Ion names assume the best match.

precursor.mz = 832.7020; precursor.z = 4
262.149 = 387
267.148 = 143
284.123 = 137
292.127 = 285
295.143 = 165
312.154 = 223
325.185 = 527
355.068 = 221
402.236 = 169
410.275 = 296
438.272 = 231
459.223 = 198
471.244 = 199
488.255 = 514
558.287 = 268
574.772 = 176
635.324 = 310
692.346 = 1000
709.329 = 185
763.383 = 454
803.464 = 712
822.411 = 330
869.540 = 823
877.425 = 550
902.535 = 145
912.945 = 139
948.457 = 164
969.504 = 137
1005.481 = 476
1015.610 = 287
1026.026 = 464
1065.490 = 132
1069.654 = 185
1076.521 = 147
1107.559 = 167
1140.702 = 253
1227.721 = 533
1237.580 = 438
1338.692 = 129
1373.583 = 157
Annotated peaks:
  803.46 y7
  402.24 y7++
  902.54 y8
  1015.61 y9
  471.24 b4
  1026.03 b18++
  1107.56 b19++
Match: IIEDLEPKPGRPFTNTQNYVIVPDVFVVK
Match confidence: low
Observed mass: 3326.779 Da
Probably co-isolated: LPNISASIPQLVATIK, charge 2, m/z 833.00; its peaks: b3 325.19, b4 438.27, y8 869.54, y10 1069.65, y11 1140.70, y12 1227.72

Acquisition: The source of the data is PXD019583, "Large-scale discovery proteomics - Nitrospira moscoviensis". Species sampled: Nitrospira moscoviensis. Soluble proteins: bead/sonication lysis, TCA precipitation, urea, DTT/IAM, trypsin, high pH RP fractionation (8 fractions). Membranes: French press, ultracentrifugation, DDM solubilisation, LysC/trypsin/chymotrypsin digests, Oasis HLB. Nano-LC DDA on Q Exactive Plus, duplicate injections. Sample conditions: run type: fraction series; strain: M-1; genome: NZ_CP011801.1; material: cells; medium: NOB mineral salts medium with nitrite; setting: membrane bioreactor, steady state; extract: soluble protein fraction, high pH reversed-phase fractionated; fraction: high pH fraction 8. enzyme=trypsin.